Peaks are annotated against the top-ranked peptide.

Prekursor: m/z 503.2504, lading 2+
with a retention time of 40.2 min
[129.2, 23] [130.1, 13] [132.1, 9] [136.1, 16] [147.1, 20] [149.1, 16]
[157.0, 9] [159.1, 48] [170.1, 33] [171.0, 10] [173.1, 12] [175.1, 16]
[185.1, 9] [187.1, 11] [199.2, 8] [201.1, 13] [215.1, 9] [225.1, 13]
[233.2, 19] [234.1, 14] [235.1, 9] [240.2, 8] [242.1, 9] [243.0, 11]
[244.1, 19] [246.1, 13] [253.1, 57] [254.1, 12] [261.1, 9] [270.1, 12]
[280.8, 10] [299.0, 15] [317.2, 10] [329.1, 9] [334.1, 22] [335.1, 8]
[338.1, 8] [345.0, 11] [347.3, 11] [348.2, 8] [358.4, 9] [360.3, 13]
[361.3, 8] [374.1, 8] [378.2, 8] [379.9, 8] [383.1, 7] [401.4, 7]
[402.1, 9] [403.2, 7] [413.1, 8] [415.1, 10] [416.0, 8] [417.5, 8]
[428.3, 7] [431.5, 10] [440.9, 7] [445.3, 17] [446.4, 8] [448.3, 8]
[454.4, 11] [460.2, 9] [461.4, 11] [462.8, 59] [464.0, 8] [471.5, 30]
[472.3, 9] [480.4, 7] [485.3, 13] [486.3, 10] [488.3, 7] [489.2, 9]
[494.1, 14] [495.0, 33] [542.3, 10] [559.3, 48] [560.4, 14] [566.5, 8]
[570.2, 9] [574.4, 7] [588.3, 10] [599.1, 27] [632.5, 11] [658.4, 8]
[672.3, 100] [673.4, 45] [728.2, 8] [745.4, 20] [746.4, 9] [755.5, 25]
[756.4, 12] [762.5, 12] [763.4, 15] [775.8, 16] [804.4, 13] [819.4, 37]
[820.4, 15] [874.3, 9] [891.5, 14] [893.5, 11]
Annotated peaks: 175.1 -> y1 | 246.1 -> y2 | 374.1 -> y3 | 445.3 -> y4 | 559.3 -> y5 | 672.3 -> y6 | 819.4 -> y7 | 334.1 -> b2 | 428.3 -> y4-NH3 | 542.3 -> y5-NH3 | 560.4 -> y5 M+1 | 673.4 -> y6 M+1 | 820.4 -> y7 M+1
Peptide call: WM[+15.9949]INAQAR (near certain)
Molecular formula: C43H68N14O12S; Theoretical neutral mass: 1004.4862 Da; Precursor error: +0.1 ppm; Explained intensity: 23%; Stretches of unproven order: none

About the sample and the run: enzyme=trypsin. Peptides were fragmented with HCD and the spectra were recorded on Orbitrap Fusion. Expect fragment mass errors of up to 0.5 m/z.